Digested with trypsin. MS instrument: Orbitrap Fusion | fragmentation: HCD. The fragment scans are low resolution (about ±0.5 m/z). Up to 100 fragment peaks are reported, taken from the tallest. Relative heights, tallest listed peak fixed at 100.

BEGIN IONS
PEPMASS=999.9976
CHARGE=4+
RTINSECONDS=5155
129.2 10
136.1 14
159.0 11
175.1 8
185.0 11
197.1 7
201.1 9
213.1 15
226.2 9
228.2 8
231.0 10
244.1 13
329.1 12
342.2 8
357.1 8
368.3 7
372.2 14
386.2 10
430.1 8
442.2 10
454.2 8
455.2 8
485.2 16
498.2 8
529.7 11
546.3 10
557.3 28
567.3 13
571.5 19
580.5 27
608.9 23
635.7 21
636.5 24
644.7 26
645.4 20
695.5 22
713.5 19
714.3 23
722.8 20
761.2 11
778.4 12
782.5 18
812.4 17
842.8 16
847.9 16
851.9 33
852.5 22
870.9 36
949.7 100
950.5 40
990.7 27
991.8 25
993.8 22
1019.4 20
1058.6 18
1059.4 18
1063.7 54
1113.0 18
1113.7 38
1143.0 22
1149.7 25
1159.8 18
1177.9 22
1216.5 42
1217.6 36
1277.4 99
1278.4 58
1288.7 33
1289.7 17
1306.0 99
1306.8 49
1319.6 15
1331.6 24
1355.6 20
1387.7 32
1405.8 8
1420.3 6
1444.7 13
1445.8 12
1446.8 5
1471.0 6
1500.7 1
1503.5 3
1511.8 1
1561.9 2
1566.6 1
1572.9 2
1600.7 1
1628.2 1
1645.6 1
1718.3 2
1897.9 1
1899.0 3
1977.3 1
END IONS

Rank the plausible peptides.
SQRPLLSFETEVGPCGAVEVPLDKIDPEGSNSGGTWPK (confidence 99%)

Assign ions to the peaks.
[(244.1, "y2"), (430.1, "y3"), (645.4, "y6"), (1216.5, "y12"), (608.9, "y12++"), (1331.6, "y13"), (1897.9, "y18"), (949.7, "y18++"), (1063.7, "y20++"), (1113.0, "y21++"), (1306.0, "y26++"), (870.9, "y26+++"), (1355.6, "y27++"), (372.2, "b3"), (695.5, "b6"), (782.5, "b7"), (1058.6, "b9"), (529.7, "b9++"), (580.5, "b10++"), (1288.7, "b11"), (1387.7, "b12"), (129.2, "y1-H2O"), (226.2, "y2-H2O"), (714.3, "y7-H2O"), (722.8, "y14++ or b13++"), (1277.4, "y25++ or b24++"), (1444.7, "y14 or b13"), (159.0, "immonium W"), (1217.6, "y12 iso1"), (1289.7, "b11 iso1")]